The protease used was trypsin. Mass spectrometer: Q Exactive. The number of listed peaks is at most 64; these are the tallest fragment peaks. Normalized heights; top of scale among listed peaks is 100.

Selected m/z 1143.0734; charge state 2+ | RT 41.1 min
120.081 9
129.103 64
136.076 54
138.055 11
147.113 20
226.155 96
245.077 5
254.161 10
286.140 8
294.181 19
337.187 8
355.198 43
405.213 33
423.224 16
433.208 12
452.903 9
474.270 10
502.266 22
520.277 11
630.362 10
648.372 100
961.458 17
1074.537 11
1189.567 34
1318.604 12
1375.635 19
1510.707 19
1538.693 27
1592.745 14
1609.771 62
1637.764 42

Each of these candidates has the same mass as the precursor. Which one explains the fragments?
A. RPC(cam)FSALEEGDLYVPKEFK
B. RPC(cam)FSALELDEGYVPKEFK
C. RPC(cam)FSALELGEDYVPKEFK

B
Ion matches (b and y): 9 for A, 12 for B and 10 for C.

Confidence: 99%
Peak identities: 147.113 is y1, 294.181 is y2, 423.224 is y3, 648.372 is y5, 254.161 is b2, 961.458 is b8, 1074.537 is b9, 1189.567 is b10, 1318.604 is b11, 1375.635 is b12, 1538.693 is b13, 1637.764 is b14, 129.103 is y1-H2O, 405.213 is y3-H2O, 630.362 is y5-H2O, 1510.707 is a13, 1609.771 is a14, 226.155 is int. PK, 245.077 is int. DE, 337.187 is int. PKE-H2O, 355.198 is int. PKE, 502.266 is int. PKEF, 120.081 is immonium F, 136.076 is immonium Y